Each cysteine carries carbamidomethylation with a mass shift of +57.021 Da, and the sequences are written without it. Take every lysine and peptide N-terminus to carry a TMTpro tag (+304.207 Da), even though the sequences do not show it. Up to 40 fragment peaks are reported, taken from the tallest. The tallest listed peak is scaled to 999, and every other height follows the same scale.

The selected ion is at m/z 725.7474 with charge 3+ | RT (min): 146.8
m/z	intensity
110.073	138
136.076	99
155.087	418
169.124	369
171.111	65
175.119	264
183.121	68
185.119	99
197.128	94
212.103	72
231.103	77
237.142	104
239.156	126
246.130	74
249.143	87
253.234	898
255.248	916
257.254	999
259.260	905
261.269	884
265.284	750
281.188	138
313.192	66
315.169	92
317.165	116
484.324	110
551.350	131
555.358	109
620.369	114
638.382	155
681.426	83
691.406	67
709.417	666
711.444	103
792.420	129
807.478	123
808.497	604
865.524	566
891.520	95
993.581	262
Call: VFSAVTCLQGPGVAPVLR
Reliability: 0.99
Other candidates: none in contention
Mods: only the fixed ones | Calculated monoisotopic mass: 2174.2206 Da | Backbone bonds with an ion: 10 of 17 | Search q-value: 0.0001 | Neutral mass: 2174.220 Da
Marked peaks: 175.119 = y1, 212.103 = internal GPG, 484.324 = y4, 551.350 = b2, 555.358 = y5, 620.369 = b3-H2O, 638.382 = b3, 681.426 = a4, 691.406 = b4-H2O, 709.417 = b4, 711.444 = y7, 808.497 = b5, 865.524 = y9, 891.520 = b6-H2O, 993.581 = y10

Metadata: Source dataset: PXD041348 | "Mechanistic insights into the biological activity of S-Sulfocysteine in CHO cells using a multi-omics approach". The specimen is from Cricetulus griseus. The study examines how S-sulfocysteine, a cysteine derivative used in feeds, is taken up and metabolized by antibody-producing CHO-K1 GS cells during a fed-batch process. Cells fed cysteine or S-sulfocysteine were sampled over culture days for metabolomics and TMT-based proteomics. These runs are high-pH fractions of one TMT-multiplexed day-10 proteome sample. Conditions of this sample: run type: fraction series; strain: CHO-K1 GS; material: cells; extract: tryptic peptides, high pH reversed-phase fraction; fraction: fraction 4. Proteins were subjected to digestion with trypsin. The instrument in this experiment was timsTOF Pro.